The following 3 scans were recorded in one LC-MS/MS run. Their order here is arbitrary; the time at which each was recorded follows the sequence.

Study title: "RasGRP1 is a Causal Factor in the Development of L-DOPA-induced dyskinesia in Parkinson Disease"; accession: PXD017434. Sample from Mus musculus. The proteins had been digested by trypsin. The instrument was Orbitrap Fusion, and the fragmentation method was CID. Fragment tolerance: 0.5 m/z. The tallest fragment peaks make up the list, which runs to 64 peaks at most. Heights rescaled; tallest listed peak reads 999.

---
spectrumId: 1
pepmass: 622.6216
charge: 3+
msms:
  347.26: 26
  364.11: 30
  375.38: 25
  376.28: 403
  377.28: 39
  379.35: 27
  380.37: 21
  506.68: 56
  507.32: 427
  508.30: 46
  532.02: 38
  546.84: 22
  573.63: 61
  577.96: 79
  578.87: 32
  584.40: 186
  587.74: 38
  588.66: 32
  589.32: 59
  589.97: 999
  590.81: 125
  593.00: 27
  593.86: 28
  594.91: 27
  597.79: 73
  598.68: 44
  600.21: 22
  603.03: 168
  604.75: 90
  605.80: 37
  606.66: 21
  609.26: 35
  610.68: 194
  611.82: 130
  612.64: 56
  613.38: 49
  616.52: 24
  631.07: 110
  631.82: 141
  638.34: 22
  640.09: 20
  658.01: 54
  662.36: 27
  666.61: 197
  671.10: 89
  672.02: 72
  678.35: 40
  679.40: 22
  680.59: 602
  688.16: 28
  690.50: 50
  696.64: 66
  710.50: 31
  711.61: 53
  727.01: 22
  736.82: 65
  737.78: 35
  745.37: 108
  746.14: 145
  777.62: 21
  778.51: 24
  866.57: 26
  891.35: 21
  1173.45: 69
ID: (tmt)-SQGSTSNS(ph)DWMK(tmt)
Confidence: 0.90
Lower-ranked matches: (tmt)-SQGSTS(ph)NSDWMK(tmt) (0.10)
Identified fragments (first sequence): {"y1": 376.28, "y1 isotope": 377.28, "y2": 507.32, "y2 isotope": 508.30, "b4": 589.32, "parent-H3PO4+++": 589.97, "b10++": 680.59, "b5": 690.50, "b11++": 746.14, "b7": 891.35, "b9": 1173.45}
tR = 91.4 min

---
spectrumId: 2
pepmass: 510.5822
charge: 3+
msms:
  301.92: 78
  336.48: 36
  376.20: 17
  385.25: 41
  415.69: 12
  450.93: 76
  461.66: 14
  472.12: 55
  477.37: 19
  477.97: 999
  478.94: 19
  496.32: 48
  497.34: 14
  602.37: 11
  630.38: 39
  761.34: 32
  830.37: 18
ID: (tmt)-EDGVMS(ph)PEK(tmt)
Confidence: 0.99
Identified fragments: {"y3++": 301.92, "y4-H3PO4++": 336.48, "y4++": 385.25, "y5++": 450.93, "parent-H3PO4+++": 477.97, "b4": 630.38, "b5": 761.34, "b6-H3PO4": 830.37}
tR = 76.1 min

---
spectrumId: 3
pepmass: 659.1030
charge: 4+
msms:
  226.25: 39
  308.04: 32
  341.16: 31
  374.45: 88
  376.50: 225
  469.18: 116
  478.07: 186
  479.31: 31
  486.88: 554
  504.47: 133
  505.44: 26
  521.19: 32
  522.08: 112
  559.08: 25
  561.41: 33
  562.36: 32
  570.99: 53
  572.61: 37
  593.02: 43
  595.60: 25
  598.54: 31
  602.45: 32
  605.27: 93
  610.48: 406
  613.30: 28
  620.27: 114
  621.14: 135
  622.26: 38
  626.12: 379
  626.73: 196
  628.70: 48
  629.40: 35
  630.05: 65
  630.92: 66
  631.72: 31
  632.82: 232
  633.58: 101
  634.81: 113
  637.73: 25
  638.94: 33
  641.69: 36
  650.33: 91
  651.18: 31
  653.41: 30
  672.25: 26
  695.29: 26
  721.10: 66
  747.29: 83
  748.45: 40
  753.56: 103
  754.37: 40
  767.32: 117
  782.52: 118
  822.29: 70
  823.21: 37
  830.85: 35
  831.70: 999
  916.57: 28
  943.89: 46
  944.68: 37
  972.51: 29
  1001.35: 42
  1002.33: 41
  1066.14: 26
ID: (tmt)-TQPQK(tmt)VS(ph)PEQPQDQQK(tmt)
Confidence: 0.90
Lower-ranked matches: (tmt)-T(ph)QPQK(tmt)VSPEQPQDQQK(tmt) (0.10)
Identified fragments (first sequence): {"y4++": 374.45, "y1": 376.50, "y6++": 486.88, "y2": 504.47, "y2 isotope": 505.44, "parent-H3PO4++++": 634.81, "y10++ or y4": 747.29, "b9++": 767.32, "b10-H3PO4++": 782.52, "b10++": 831.70}
tR = 57.7 min